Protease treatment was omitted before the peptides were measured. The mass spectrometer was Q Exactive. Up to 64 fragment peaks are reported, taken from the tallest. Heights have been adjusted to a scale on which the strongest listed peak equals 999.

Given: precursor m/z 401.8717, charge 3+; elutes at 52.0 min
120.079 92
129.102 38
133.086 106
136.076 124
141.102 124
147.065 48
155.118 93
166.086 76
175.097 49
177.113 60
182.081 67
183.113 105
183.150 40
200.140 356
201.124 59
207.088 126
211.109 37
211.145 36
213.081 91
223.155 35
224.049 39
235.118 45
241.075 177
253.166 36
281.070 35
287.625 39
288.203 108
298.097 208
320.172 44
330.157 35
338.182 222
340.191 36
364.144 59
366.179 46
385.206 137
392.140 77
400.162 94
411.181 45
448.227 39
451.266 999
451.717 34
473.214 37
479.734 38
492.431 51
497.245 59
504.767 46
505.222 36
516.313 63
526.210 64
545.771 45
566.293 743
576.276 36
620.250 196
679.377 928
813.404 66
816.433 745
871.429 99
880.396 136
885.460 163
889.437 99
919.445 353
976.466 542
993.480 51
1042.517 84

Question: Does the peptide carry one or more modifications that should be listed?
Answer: Negative.

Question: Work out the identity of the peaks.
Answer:
y1 182.081
y2 338.182
y3 451.266
y4 566.293
y5 679.377
y5^2 340.191
y6 816.433
y7 919.445
y2-H2O 320.172
y7-NH3^2 451.717
CH-CO internal 213.081
CH internal 241.075
HID internal 366.179
immonium Y 136.076

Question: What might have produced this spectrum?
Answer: GNICHIDLRY (prob. 99%)

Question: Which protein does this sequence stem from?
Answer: Lysine-specific demethylase 2B (KDM2B, Q8NHM5), residues 1293 to 1302.